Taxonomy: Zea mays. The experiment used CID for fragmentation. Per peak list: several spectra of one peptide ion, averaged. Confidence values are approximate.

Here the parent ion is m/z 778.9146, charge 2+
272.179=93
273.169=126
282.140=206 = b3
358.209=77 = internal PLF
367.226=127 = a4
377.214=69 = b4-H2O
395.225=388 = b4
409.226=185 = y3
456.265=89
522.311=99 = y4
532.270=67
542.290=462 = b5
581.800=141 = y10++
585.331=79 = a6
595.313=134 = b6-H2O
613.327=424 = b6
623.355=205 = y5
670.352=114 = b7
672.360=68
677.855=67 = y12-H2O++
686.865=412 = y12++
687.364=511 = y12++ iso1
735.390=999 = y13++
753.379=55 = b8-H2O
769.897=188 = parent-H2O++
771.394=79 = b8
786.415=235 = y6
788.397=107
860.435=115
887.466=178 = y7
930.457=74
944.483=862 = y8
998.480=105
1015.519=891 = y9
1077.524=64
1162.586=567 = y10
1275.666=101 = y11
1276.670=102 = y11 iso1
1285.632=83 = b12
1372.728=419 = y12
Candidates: {"SPPLFAGTYTLHPR": "99%"}
Molecular formula: C73H109N19O19; Explained intensity: 90%; Bond coverage: 12 of 13